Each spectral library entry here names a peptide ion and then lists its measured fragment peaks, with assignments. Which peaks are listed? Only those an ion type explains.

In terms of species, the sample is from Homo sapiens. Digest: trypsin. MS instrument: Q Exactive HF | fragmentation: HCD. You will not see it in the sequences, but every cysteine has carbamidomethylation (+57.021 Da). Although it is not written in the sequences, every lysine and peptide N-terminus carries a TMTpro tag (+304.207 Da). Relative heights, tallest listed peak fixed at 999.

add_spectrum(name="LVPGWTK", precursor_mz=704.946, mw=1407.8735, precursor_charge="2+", ions=[(155.082, 18, "int(PG)"), (159.092, 27, "immonium W"), (305.215, 239, "tag ion"), (341.162, 33, "int(PGW)"), (390.304, 221, "a1"), (418.299, 999, "b1"), (442.209, 23, "int(PGWT)"), (446.765, 16, "y5²⁺"), (451.321, 278, "y1"), (489.372, 135, "a2"), (517.368, 764, "b2"), (552.368, 196, "y2"), (671.444, 31, "b4"), (738.452, 46, "y3"), (795.469, 83, "y4"), (829.526, 34, "a5"), (857.524, 31, "b5"), (874.513, 47, "y5-H2O"), (892.523, 846, "y5"), (973.580, 20, "y6-H2O"), (991.594, 100, "y6")])
Posterior probability: 0.99